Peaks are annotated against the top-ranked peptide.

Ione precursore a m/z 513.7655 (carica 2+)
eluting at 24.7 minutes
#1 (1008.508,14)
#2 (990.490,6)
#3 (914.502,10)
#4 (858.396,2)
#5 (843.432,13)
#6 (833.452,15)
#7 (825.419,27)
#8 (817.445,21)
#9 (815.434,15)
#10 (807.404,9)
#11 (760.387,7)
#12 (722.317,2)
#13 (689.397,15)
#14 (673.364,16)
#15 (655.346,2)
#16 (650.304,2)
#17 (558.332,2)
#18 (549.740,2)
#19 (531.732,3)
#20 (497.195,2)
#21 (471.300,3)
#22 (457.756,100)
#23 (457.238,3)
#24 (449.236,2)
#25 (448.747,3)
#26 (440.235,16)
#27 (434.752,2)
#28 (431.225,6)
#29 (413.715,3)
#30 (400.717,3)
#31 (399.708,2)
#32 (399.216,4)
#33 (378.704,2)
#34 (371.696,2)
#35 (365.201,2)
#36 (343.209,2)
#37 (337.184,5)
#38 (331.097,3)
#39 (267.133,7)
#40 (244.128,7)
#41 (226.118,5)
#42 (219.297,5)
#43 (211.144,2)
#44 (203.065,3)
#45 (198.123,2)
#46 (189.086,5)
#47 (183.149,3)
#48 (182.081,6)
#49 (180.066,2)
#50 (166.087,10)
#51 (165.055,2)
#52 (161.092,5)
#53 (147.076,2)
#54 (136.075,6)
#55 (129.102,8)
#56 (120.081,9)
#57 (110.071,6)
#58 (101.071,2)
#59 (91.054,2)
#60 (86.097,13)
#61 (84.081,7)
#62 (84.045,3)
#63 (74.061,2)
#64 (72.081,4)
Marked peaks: 166.087 -> y1 | 267.133 -> y2 | 343.209 -> b3 | 471.300 -> b4 | 558.332 -> b5 | 673.364 -> b6 | 337.184 -> b6^2 | 760.387 -> b7 | 431.225 -> b8^2 | 655.346 -> b6-18 | 371.696 -> b7-18^2 | 843.432 -> b8-18 | 72.081 -> V immonium | 74.061 -> T immonium | 84.081 -> K-17 immonium | 120.081 -> F immonium
Plausible peptides:
1) RVSKSDSTF [99%]
PTMs: none; Theoretical neutral mass: 1025.5142 Da; Precursor error: +2.2 ppm; Explained intensity: 20%; Bonds covered: 6 of 8; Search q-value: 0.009; Source protein: ENTH domain-containing protein 1 (ENTHD1, Q8IYW4); Protein positions: 348-356; Stretches of unproven order: R1-S3

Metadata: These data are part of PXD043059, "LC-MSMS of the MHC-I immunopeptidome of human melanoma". This sample is of Homo sapiens origin. Conditions of this sample: extract: MHC class I immunoprecipitated peptides. There was no protease digestion in this experiment. Measured on orbitrap.